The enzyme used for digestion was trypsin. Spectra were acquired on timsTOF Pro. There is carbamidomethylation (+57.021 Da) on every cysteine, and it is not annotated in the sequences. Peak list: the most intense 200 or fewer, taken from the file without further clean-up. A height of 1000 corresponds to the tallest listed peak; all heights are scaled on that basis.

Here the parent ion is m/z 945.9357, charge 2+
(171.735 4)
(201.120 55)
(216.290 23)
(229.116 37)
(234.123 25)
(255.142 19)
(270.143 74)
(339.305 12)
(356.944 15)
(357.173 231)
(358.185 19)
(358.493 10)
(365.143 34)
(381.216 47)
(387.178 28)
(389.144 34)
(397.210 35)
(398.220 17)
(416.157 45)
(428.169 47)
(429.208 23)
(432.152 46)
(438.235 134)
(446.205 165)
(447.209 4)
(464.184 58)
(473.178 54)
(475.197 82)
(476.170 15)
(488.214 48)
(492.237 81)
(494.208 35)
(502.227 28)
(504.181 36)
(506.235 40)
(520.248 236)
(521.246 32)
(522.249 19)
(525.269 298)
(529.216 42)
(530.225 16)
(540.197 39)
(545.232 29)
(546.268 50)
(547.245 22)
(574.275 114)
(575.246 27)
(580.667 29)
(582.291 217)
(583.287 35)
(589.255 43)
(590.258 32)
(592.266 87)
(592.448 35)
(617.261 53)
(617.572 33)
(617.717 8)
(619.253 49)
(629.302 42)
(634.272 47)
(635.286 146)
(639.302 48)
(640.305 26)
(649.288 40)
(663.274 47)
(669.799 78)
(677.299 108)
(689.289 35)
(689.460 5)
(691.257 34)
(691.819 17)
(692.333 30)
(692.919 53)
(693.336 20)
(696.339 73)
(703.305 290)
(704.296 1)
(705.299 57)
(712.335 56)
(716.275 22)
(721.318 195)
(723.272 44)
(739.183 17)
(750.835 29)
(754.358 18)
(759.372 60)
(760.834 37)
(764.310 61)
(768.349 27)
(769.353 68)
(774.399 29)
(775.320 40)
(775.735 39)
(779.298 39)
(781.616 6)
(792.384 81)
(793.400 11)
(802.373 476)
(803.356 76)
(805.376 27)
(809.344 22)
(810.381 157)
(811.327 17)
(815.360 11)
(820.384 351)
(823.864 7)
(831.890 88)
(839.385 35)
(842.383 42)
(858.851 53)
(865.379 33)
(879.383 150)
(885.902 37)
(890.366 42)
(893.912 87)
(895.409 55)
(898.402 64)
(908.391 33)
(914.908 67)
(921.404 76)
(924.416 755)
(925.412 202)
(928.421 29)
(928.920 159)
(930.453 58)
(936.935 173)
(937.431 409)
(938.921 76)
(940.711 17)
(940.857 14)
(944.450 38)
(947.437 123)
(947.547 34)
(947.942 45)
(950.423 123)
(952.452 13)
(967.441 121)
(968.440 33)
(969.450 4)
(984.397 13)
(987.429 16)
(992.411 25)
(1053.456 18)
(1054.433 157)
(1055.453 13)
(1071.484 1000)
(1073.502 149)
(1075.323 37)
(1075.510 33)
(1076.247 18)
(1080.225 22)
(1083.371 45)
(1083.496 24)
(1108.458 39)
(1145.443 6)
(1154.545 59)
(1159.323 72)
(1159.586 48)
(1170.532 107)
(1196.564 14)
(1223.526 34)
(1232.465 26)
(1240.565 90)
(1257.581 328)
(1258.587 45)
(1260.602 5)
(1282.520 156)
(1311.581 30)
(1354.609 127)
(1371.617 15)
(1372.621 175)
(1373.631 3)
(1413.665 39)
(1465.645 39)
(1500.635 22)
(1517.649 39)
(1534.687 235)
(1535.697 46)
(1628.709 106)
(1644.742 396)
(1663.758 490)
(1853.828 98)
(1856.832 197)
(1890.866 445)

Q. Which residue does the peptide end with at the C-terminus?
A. Lysine [K].

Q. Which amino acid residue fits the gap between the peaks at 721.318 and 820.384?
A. The match is valine (V): gap 99.066, residue mass 99.068.

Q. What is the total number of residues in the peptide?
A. Residues: 17.

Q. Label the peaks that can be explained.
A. 1071.484 -> y10, 924.416 -> y9, 802.373 -> b7-H2O, 1890.866 -> prec, 937.431 -> prec-NH3(2+), 1644.742 -> y15-H2O, 820.384 -> b7, 1257.581 -> y12, 525.269 -> y5, 703.305 -> b6-H2O, 520.248 -> b4, 1534.687 -> y14, 357.173 -> b3, 582.291 -> y6, 925.412 -> y9 13C, 721.318 -> b6, 936.935 -> prec-H2O(2+), 810.381 -> y8, 438.235 -> y4, 1354.609 -> y13-NH3, 950.423 -> b8-NH3, 967.441 -> b8, 1170.532 -> y11, 1240.565 -> y12-NH3, 831.890 -> y15(2+), 792.384 -> a7, 803.356 -> b7-NH3, 696.339 -> y7, 201.120 -> a2, 617.261 -> b5-NH3, 634.272 -> b5, 381.216 -> y3, 1535.697 -> y14 13C, 1258.587 -> y12 13C, 629.302 -> y12(2+), 1517.649 -> y14-NH3, 229.116 -> b2, 365.143 -> internal YNS, 968.440 -> b8 13C, 502.227 -> b4-H2O, 1053.456 -> y10-H2O, 1371.617 -> y13, 969.450 -> b8 13C2, 704.296 -> b6-NH3

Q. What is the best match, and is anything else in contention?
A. DIQYNSVFNNNGSGYAK
ID confidence: very high, 99%

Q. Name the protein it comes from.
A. TonB-dependent receptor (BKM63_00600, A0A1J7CQ88), residues 535 to 551 (shared; other genes: 1).

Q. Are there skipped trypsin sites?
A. It has none.